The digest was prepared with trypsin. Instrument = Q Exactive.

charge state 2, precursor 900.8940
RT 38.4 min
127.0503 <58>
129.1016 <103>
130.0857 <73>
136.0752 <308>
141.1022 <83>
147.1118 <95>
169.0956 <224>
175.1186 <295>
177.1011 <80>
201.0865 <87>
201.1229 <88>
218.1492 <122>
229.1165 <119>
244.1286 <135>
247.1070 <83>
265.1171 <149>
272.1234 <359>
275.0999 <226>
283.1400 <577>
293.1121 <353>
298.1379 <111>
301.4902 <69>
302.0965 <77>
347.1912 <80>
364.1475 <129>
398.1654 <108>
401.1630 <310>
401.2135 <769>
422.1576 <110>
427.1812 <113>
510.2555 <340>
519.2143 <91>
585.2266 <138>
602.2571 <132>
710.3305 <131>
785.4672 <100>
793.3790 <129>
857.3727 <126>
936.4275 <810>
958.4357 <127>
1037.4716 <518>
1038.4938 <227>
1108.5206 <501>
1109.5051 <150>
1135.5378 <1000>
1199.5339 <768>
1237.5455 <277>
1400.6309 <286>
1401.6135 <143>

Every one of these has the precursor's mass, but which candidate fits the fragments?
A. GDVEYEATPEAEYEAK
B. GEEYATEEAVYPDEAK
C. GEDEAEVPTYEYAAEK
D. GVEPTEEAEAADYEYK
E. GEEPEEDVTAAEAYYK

A, sequence GDVEYEATPEAEYEAK. Per candidate, the matched b and y ions number 12 for A, 3 for B, 4 for C, 1 for D and 1 for E.

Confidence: high, 99%
Peak identities: 129.10 -> y1-H2O | 130.09 -> y1-NH3 | 136.08 -> immonium Y | 147.11 -> y1 | 201.12 -> y2-NH3 | 218.15 -> y2 | 244.13 -> a3 | 272.12 -> b3 | 298.14 -> internal-PEA | 347.19 -> y3 | 364.15 -> internal-YEA | 401.16 -> b4 | 422.16 -> internal-EYE | 427.18 -> internal-PEAE | 510.26 -> y4 | 710.33 -> y6 | 936.43 -> y8 | 1037.47 -> y9 | 1108.52 -> y10 | 1237.55 -> y11 | 1400.63 -> y12